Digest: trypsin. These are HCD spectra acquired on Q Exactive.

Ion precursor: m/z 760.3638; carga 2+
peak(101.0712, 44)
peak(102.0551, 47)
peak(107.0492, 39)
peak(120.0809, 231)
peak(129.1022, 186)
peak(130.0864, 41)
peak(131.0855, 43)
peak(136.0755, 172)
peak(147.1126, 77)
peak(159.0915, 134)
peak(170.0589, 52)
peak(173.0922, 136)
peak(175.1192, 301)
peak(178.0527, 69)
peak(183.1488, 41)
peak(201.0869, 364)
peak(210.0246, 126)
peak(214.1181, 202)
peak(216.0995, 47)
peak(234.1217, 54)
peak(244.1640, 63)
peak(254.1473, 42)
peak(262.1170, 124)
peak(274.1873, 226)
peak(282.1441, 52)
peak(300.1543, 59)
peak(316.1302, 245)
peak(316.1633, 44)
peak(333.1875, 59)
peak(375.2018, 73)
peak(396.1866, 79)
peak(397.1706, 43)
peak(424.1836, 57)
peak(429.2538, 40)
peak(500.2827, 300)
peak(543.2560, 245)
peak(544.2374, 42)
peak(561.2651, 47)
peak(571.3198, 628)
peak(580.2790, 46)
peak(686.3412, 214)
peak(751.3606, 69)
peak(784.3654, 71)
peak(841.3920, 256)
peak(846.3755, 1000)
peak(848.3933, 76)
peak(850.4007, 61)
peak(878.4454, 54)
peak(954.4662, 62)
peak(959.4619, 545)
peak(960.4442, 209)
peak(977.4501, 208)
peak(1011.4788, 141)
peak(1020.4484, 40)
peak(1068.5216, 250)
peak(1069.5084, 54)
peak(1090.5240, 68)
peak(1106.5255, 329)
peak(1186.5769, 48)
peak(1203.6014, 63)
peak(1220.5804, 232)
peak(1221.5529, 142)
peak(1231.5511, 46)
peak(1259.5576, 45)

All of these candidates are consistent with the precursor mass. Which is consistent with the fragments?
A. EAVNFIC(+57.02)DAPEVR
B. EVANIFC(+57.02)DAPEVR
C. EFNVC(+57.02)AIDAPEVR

Choose A, EAVNFIC(+57.02)DAPEVR.

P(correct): 99%
Peak identities:
mz,ion
102.0551,a1
120.0809,immonium F
173.0922,a2
175.1192,y1
201.0869,b2
214.1181,int. VN
234.1217,int. NF-CO
262.1170,int. NF
274.1873,y2
282.1441,b3-H2O
300.1543,b3
375.2018,int. NFI
396.1866,b4-H2O
397.1706,b4-NH3
500.2827,y4
543.2560,b5-H2O
544.2374,b5-NH3
561.2651,b5
571.3198,y5
686.3412,y6
751.3606,p-H2O^2+
846.3755,y7
959.4619,y8
1020.4484,b9
1106.5255,y9
1220.5804,y10